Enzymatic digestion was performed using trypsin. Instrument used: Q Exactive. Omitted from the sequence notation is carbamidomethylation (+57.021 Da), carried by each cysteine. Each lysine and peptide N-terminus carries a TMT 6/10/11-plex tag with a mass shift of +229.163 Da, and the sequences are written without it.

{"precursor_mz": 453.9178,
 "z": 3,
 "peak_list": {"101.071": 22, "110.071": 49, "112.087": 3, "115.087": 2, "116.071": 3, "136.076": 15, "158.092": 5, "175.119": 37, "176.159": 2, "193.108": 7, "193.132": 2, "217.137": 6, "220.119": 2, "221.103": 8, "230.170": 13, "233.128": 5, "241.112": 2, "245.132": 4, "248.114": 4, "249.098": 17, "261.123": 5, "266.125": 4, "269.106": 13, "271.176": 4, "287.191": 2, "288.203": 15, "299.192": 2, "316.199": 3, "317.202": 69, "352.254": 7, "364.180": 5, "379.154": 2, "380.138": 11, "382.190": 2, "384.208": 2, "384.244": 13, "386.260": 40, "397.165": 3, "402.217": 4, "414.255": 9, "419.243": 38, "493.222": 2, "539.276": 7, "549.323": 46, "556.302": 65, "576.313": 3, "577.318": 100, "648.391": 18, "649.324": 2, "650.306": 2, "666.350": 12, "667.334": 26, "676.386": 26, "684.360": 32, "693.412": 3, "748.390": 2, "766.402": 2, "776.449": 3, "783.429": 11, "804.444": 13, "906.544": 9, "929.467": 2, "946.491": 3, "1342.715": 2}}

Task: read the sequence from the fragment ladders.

The uncharged mass of the precursor at m/z 453.9178 (3+) is 1358.732 Da.

The y ladder begins at 19.018 (water plus a proton) and is read from the C-terminus:
y1 175.119: +156.101 = R
y2 288.203: +113.084 = L/I
y3 419.243: +131.040 = M
y4 556.302: +137.059 = H
y5 684.360: +128.058 = Q
y6 783.429: +99.069 = V
y7 946.491: +163.062 = Y
What is left from the last y ion to MH+: 413.25 = possibly P + S, after taking off the terminal +229.16

The b ladder begins at 1.007 (a proton) and is read from the N-terminus:
b1 317.202: +316.195 = S with the terminal +229.16
b2 414.255: +97.053 = P
b3 577.318: +163.063 = Y
b4 676.386: +99.068 = V
b5 804.444: +128.058 = Q

Matched peptide: SPYVQHMLR. Calculated mass: 1358.733 Da. These steps cannot tell L from I.

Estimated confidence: 99%
Marked peaks:
  175.119 y(1)
  288.203 y(2)
  419.243 y(3)
  556.302 y(4)
  684.360 y(5)
  783.429 y(6)
  946.491 y(7)
  317.202 b(1)
  414.255 b(2)
  577.318 b(3)
  676.386 b(4)
  804.444 b(5)
  158.092 y(1)-NH3
  271.176 y(2)-NH3
  402.217 y(3)-NH3
  539.276 y(4)-NH3
  667.334 y(5)-NH3
  766.402 y(6)-NH3
  929.467 y(7)-NH3
  386.260 a(2)
  549.323 a(3)
  648.391 a(4)
  776.449 a(5)
  217.137 internal-ML-CO
  233.128 internal-PY-CO
  241.112 internal-HM-CO
  245.132 internal-ML
  261.123 internal-PY
  266.125 internal-QH
  269.106 internal-HM
  382.190 internal-HML
  397.165 internal-QHM
  101.071 imm Q
  110.071 imm H
  112.087 imm R-NH3
  136.076 imm Y
  230.170 intact tag